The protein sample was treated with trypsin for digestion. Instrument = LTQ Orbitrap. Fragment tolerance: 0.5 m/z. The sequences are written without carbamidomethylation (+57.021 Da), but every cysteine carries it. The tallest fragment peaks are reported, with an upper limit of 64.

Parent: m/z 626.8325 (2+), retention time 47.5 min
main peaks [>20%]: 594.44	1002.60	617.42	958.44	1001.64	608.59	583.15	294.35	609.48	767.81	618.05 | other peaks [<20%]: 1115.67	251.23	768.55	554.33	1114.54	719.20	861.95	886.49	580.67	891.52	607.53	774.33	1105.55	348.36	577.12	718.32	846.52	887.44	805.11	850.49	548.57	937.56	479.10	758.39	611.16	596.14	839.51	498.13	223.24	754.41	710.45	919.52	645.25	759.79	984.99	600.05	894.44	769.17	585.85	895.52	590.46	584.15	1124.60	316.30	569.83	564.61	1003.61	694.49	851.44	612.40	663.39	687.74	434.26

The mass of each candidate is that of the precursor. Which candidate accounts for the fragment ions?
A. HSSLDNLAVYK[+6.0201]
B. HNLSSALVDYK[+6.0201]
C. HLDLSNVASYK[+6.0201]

Answer: C, HLDLSNVASYK[+6.0201].

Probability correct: 0.99
Interpreted peaks: 316.30 y2 | 774.33 y7 | 1002.60 y9 | 1115.67 y10 | 251.23 b2 | 479.10 b4 | 850.49 b8 | 937.56 b9 | 348.36 b3-H2O | 663.39 b6-NH3 | 919.52 b9-H2O | 223.24 a2 | 617.42 precursor-H2O²⁺ | 851.44 b8+i | 1003.61 y9+i